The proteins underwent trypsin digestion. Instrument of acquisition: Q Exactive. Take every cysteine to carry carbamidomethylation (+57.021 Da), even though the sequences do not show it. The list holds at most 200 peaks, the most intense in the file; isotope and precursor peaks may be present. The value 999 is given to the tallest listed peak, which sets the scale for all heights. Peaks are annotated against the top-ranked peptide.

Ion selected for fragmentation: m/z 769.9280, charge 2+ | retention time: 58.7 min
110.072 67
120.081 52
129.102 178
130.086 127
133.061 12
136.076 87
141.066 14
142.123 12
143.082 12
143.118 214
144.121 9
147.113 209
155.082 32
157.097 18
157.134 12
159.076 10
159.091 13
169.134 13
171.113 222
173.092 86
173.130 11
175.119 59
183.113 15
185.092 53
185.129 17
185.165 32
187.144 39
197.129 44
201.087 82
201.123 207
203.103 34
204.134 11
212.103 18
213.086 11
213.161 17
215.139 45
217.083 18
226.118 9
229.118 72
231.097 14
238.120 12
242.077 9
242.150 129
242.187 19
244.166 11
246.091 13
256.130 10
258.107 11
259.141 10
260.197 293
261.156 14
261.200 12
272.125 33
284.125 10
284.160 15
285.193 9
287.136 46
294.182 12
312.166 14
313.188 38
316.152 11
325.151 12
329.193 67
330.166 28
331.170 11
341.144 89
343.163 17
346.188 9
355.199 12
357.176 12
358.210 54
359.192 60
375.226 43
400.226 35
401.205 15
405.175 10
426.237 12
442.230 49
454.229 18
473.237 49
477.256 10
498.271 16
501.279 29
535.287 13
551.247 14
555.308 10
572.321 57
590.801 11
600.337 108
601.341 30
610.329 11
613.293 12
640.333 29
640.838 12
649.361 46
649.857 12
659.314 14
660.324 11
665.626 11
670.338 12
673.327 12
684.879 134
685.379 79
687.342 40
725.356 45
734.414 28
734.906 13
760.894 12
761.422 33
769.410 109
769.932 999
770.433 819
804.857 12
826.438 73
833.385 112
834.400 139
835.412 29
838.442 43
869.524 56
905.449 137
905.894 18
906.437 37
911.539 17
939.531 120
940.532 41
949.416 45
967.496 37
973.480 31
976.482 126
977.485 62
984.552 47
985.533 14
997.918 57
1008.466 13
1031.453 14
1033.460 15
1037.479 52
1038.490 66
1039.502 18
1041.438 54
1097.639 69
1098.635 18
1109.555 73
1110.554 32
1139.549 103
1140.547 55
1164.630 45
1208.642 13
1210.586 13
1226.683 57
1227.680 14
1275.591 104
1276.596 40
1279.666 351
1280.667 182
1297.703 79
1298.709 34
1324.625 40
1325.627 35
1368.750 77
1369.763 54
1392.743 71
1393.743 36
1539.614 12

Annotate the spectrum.
769.93 is precursor^2, 770.43 is precursor^2 isotope, 1279.67 is b12, 260.20 is y2, 171.11 is b2, 143.12 is a2, 147.11 is y1, 201.12 is internal-ID-CO, 1280.67 is b12 isotope, 129.10 is y1-H2O, 684.88 is y12^2, 242.15 is b3, 130.09 is y1-NH3, 939.53 is b9, 600.34 is y5, 341.14 is internal-PQD, 173.09 is internal-AE-CO, 201.09 is internal-AE, 1297.70 is y11, 685.38 is y12^2 isotope, 1368.75 is y12, 826.44 is b8, 229.12 is internal-ID, 1392.74 is b13, 1097.64 is y9, 1226.68 is y10, 869.52 is y7, 1369.76 is y12 isotope, 442.23 is b5, 984.55 is y8, 649.36 is y11^2, 1164.63 is b11, 375.23 is y3, 940.53 is b9 isotope, 313.19 is b4, 1393.74 is b13 isotope, 1298.71 is y11 isotope, 761.42 is precursor-NH3^2, 272.13 is internal-AAE, 601.34 is y5 isotope, 640.33 is b12^2, 734.41 is y13^2, 242.19 is y2-H2O, 454.23 is internal-LPQD, 1098.64 is y9 isotope, 1227.68 is y10 isotope, 261.20 is y2 isotope, 143.08 is internal-AA, 649.86 is y11^2 isotope, 640.84 is b12^2 isotope, 357.18 is internal-QDI, 670.34 is b7, 285.19 is a4, 226.12 is internal-PQ, 144.12 is a2 isotope

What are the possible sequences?
AVAAEIDRLPQDIK
Confidence in the match: 99%